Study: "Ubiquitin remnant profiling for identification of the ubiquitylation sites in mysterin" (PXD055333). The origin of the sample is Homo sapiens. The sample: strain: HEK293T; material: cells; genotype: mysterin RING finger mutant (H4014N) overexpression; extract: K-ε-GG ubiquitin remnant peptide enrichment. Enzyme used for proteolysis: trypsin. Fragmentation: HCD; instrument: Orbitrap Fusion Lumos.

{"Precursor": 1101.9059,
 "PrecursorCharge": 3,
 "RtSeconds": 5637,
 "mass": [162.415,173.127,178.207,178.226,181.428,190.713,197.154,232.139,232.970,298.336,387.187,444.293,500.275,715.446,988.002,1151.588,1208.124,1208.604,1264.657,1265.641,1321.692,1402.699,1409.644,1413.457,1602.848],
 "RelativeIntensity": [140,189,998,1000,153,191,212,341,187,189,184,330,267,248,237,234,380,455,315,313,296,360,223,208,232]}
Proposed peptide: SLGELYILNVNDIQETC(+57.02)QK(+114.04)NAASALLVGR
Certainty: 90%
Mods: carbamidomethylation on C17 and a diglycine remnant of ubiquitin on K19 | Calculated monoisotopic mass: 3302.6929 Da | Precursor mass error: +0.9 ppm | Share of listed intensity explained: 36% | Cleavages seen: 8 of 28 | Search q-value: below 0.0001
Marked peaks: 232.139 y2, 444.293 y4, 715.446 y7, 1602.848 y14, 1208.124 y21++, 1264.657 y22++, 1402.699 y24++, 387.187 b4, 500.275 b5, 173.127 a2